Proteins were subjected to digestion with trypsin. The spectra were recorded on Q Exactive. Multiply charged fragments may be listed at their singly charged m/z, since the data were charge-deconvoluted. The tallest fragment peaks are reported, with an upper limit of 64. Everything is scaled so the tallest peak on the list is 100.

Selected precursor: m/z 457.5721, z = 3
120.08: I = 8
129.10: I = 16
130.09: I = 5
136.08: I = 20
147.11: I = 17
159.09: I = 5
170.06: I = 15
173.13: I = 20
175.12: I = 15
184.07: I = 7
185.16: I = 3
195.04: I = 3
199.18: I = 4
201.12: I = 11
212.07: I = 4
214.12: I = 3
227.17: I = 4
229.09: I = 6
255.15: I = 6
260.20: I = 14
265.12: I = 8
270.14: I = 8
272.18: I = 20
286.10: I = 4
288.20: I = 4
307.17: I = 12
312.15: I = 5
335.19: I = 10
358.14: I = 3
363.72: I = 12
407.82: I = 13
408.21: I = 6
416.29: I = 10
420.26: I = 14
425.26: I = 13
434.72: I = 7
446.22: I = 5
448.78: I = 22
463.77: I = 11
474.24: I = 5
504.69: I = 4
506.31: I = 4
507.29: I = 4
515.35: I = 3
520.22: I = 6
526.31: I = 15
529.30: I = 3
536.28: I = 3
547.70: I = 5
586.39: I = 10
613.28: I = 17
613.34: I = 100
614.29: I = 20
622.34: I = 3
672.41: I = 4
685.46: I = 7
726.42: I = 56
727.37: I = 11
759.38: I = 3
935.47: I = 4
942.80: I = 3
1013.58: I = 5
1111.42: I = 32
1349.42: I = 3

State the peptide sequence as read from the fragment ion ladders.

Precursor: m/z 457.5721; charge: 3+; neutral mass: 1369.694 Da.

The y ions, taken from the C-terminus, build up from water plus a proton (19.018):
y1 175.12: +156.10 = R
y2 288.20: +113.08 = L/I
y3 425.26: +137.06 = H
y4 526.31: +101.05 = T
y5 613.34: +87.03 = S
y6 726.42: +113.08 = L/I
y? 1013.58: +287.16 = possibly M + R (order not shown)
From the last y ion to the whole peptide (MH+): 357.12 = a gap, not read here

The b series is read from the N-terminus and starts from a proton (1.007):
b2 229.09: +228.08 = possibly M + P, or N + N (order not shown)
b3 358.14: +129.05 = E

The steps fix [228.08]E[287.16]LSTHLR, where a mass stands for residues that they leave open. I and L are not distinguished.

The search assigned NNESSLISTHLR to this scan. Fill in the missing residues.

The gap of 228.08 is NN, calculated 228.086.
The gap of 287.16 is SSL, calculated 287.148.
Peptide mass: 1369.695 Da (calculated).

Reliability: 0.99
Fragment annotation:
175.12: y1
288.20: y2
425.26: y3
526.31: y4
613.34: y5
307.17: y5 2+
726.42: y6
363.72: y6 2+
420.26: y7 2+
463.77: y8 2+
1013.58: y9
507.29: y9 2+
229.09: b2
358.14: b3
255.15: y4-NH3 2+
212.07: b2-NH3
173.13: internal SL-CO
199.18: internal LI-CO
201.12: internal SL
227.17: internal LI